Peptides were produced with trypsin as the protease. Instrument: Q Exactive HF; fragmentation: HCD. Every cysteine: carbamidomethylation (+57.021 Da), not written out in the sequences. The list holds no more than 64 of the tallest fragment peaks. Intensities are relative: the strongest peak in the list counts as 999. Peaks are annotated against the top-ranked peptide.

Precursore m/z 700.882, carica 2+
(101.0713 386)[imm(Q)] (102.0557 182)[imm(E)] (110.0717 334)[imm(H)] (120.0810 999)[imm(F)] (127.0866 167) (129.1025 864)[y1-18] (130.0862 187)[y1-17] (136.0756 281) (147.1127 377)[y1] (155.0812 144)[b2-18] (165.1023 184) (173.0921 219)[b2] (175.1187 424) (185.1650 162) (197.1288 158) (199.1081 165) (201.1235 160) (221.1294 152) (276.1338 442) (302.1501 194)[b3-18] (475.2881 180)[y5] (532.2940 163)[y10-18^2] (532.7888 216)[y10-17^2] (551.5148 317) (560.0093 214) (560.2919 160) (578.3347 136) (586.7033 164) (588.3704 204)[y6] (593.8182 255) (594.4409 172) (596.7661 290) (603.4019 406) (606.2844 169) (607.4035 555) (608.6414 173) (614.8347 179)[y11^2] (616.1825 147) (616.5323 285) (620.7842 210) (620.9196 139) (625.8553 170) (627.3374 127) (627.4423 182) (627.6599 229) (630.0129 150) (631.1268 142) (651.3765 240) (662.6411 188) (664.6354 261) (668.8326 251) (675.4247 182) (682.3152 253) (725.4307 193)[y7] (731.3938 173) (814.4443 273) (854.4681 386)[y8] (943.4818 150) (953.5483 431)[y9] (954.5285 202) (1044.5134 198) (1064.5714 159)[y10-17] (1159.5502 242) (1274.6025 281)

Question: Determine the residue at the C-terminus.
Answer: Residue: lysine (K).

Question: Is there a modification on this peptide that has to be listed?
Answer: No modifications to list.

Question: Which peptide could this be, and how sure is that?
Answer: ATFQVEHLGTGLK (very high)